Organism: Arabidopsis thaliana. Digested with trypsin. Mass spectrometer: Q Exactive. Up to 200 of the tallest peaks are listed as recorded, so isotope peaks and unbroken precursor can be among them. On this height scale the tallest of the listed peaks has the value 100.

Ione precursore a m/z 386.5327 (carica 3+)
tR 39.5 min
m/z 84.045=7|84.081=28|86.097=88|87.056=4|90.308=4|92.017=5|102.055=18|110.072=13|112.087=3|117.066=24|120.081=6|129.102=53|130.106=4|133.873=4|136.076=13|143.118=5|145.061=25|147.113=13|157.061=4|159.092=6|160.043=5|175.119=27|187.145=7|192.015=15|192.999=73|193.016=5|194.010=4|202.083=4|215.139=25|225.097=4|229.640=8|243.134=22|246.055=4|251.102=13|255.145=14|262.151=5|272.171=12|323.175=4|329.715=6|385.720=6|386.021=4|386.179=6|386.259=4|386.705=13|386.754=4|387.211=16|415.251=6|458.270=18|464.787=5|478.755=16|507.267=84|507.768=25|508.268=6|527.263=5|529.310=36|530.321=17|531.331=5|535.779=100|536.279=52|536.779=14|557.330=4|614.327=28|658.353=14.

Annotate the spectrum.
175.119 y1+, 272.171 y2+, 614.327 y6+, 478.755 y8++, 507.267 y9++, 535.779 y10++, 145.061 b2+, 202.083 b3+, 255.145 y2-NH3+, 527.263 y10-NH3++, 117.066 a2+, 112.087 R-NH3 immonium, 159.092 W immonium, 507.768 y9++ isotope, 508.268 y9++ 2nd isotope, 536.279 y10++ isotope, 536.779 y10++ 2nd isotope

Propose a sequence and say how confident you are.
SGGWRPSSAPR, near certain

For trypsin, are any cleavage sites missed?
Missed cleavages: none.